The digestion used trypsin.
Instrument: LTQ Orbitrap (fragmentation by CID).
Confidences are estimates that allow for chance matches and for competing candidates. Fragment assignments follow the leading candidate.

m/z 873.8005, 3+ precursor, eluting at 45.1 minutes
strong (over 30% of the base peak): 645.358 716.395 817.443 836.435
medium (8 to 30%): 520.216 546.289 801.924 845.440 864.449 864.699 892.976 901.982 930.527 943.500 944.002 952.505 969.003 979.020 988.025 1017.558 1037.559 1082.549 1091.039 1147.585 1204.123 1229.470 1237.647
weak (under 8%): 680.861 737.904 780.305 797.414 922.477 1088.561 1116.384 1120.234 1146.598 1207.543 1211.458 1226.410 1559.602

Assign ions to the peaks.
546.289 (y5), 645.358 (y6), 716.395 (y7), 817.443 (y8), 930.527 (y9), 1017.558 (y10), 1146.598 (y11), 969.003 (y18++), 1091.039 (y20++), 1147.585 (y21++), 1204.123 (y22++), 680.861 (b12++), 801.924 (b14++), 845.440 (b15++), 901.982 (b16++), 952.505 (b17++), 988.025 (b18++), 1037.559 (b19++), 836.435 (b15-H2O++), 892.976 (b16-H2O++), 943.500 (b17-H2O++), 979.020 (b18-H2O++), 944.002 (b17-H2O++ M+1)

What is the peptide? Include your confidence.
VLLLDEPTNHLDLESITAVNDGLK
Certainty: 99%